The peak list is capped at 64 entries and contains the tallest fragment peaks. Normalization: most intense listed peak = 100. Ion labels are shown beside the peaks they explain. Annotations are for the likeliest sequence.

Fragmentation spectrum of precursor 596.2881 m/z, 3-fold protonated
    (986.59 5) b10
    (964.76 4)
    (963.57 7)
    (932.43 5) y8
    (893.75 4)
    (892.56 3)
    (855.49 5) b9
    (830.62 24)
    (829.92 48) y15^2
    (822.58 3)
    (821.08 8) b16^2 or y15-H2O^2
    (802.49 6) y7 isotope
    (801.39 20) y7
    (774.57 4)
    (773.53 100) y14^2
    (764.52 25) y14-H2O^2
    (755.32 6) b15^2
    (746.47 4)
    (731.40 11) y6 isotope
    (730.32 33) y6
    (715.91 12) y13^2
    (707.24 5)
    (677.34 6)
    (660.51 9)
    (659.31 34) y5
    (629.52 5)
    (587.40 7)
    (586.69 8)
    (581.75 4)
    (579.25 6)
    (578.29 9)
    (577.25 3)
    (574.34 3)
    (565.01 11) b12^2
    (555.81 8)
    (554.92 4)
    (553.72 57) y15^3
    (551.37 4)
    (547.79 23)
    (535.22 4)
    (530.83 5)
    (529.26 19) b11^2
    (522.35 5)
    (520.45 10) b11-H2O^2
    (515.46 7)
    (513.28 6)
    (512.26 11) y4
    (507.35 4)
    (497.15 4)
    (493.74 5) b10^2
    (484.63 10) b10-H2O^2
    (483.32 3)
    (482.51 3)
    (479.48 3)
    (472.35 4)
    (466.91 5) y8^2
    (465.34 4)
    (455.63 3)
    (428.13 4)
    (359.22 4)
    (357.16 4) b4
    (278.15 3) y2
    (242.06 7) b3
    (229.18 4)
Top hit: GAIDDKGPTMAAFYAMK 99%
Calculated monoisotopic mass: 1785.8430 Da; Mass error: -0.3 ppm; Matched intensity: 68%; Backbone bonds with an ion: 9 of 16; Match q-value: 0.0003; Order not shown by the fragments: G1-A2, D5-T9, Y14-A15, M16-K17

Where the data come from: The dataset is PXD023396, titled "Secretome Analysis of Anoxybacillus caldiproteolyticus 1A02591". The sample analysed here came from Thermaerobacillus caldiproteolyticus. Sample conditions: strain: 1A02591; material: culture supernatant (secretome); medium: casein medium (0.3% casein, 0.2% yeast extract, artificial seawater, pH 7.5); time: 12 h growth at 55°C; extract: TCA/acetone precipitated proteins, trypsin digest; genome: JAEILW000000000. Protein digestion was performed with trypsin. The instrument was LTQ Orbitrap Elite, and the fragmentation method was CID. MS2 resolution: low (0.5 m/z tolerance).